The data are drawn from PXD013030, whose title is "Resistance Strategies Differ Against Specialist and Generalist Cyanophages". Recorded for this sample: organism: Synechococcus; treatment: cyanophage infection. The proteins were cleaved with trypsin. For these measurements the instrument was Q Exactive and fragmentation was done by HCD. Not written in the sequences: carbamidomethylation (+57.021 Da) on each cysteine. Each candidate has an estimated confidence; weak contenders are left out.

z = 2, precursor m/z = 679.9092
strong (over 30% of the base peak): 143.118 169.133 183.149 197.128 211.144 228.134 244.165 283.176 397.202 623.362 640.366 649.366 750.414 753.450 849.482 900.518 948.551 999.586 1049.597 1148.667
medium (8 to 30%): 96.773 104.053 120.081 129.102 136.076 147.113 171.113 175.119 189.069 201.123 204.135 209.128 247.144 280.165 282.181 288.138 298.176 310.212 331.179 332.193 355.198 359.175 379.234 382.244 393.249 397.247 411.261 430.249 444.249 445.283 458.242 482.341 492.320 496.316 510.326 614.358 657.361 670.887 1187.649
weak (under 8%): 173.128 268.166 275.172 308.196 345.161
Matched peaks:
- 147.113: y1 +K
- 204.135: y2 +G
- 275.172: y3 +A
- 332.193: y4 +G
- 649.366: y7 +GFL
- 750.414: y8 +T
- 849.482: y9 +V
- 948.551: y10 +V
- 1049.597: y11 +T
- 1148.667: y12 +V
- 623.362: y13²⁺ +P
- 211.144: b2 +LP
- 310.212: b3 +V
- 411.261: b4 +T
- 510.326: b5 +V
- 129.102: y1-H2O
- 614.358: y13-H2O²⁺
- 393.249: b4-H2O
- 492.320: b5-H2O
- 183.149: a2
- 280.165: internal PVT-H2O
- 298.176: internal PVT
- 397.247: internal PVTV
- 496.316: internal PVTVV
- 120.081: F immonium
Leading candidate: LPVTVVTGFLGAGK (99%)
Molecular formula: C64H107N15O17
Error: +5.1 ppm
Intensity explained: 42%
Bonds covered: 11 of 13
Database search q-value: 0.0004